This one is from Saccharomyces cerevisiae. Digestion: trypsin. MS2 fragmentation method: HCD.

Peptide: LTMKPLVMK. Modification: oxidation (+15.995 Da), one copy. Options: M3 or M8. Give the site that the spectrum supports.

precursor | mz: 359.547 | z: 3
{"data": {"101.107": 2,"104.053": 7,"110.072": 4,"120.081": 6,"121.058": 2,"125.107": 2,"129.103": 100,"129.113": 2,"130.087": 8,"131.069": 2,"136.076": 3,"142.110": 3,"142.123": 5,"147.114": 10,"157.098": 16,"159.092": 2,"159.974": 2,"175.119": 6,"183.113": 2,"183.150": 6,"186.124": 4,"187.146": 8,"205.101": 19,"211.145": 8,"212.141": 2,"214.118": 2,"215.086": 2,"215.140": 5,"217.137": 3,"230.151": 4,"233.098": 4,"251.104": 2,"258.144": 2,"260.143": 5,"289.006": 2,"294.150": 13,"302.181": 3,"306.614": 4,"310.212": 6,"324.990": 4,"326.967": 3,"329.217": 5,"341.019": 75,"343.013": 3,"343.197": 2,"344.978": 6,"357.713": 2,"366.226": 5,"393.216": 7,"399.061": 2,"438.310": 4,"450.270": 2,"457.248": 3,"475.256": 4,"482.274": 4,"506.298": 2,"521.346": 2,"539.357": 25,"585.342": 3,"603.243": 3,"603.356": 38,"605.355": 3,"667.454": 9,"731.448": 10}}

ion(s): y(2) at 294.150, y(5) at 603.356 and y(6) at 731.448 | fits: M8 | does not fit: M3. The site is M8, that is, LTMKPLVM(+15.99)K.

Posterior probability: 0.99
Explained peaks: {"101.107": "immonium K", "104.053": "immonium M", "129.103": "y(1)-H2O", "130.087": "y(1)-NH3", "147.114": "y(1)", "187.146": "a(2)", "215.140": "b(2)", "230.151": "y(2)-CH4SO", "294.150": "y(2)", "302.181": "y(5)++", "310.212": "internal PLV", "329.217": "y(3)-CH4SO", "357.713": "y(6)-NH3++", "366.226": "y(6)++", "393.216": "y(3)", "438.310": "internal KPLV", "457.248": "b(4)-NH3", "482.274": "y(8)++", "506.298": "y(4)", "539.357": "y(5)-CH4SO", "603.356": "y(5)", "667.454": "y(6)-CH4SO", "731.448": "y(6)"}